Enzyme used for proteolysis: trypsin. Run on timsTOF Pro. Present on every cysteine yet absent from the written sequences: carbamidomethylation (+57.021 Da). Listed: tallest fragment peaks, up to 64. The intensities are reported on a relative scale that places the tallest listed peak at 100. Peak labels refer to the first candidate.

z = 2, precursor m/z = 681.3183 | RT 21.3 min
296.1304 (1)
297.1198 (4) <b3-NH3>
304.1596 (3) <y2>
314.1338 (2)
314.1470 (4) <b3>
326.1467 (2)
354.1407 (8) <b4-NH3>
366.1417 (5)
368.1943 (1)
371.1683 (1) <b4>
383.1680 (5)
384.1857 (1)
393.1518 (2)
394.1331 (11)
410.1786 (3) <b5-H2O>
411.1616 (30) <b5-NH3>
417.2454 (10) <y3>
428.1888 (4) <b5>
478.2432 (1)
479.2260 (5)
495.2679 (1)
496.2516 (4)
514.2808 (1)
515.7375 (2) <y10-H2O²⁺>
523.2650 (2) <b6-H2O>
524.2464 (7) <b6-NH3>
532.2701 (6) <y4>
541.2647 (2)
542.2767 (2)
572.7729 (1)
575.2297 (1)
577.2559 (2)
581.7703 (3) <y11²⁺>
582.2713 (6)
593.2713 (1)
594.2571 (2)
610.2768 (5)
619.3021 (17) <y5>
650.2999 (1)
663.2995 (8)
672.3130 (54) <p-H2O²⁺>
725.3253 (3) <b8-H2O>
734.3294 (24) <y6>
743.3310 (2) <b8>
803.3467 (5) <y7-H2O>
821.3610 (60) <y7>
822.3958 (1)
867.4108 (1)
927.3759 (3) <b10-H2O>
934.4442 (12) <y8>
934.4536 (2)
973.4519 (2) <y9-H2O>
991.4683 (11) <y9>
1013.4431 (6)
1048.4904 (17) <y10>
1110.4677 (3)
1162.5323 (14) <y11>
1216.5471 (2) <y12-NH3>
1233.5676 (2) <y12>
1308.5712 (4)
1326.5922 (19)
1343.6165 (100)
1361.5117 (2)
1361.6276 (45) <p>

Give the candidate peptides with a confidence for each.
QANGGLSDSDIER
Confidence: almost certain